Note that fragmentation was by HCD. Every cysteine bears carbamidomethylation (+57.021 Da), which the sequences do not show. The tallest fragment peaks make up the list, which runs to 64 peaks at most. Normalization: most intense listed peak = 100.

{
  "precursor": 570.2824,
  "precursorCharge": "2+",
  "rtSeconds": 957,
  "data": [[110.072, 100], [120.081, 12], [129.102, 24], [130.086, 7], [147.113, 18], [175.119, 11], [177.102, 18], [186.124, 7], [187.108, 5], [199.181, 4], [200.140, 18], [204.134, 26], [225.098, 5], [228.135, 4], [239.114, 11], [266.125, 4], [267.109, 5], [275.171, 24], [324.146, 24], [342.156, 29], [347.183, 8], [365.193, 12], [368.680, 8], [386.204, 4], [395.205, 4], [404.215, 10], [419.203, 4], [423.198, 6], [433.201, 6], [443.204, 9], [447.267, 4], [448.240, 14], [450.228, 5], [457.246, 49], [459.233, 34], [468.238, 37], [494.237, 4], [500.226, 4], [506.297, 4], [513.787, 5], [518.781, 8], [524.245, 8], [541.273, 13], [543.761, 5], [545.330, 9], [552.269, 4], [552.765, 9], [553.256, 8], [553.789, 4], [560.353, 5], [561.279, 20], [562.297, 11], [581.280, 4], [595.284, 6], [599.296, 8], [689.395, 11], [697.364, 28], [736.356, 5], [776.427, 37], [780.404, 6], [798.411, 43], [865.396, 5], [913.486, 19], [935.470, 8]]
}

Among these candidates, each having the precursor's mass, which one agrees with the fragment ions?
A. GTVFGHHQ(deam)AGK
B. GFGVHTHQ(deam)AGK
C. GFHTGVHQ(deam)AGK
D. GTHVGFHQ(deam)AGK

C, that is, GFHTGVHQ(deam)AGK. Match counts for b and y ions: 10 for A, 12 for B, 17 for C and 11 for D.

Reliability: 99%
Assigned peaks:
ion	m/z
y1	147.113
y2	204.134
y3	275.171
y4	404.215
y5	541.273
y7	697.364
y8	798.411
y9	935.470
y9(2+)	468.238
b3	342.156
b4	443.204
b5	500.226
b6	599.296
b7	736.356
b7(2+)	368.680
b8	865.396
b8(2+)	433.201
y1-18	129.102
y1-17	130.086
y2-18	186.124
y2-17	187.108
y4-18	386.204
y5-17	524.245
y8-18	780.404
y9-18(2+)	459.233
b3-18	324.146
b6-18	581.280
a2	177.102
precursor-18(2+)	561.279
internal-HT	239.114
internal-HQ(deam)	267.109
internal-HTGV	395.205
internal-GVHQ(deam)	423.198
imm. H	110.072
imm. F	120.081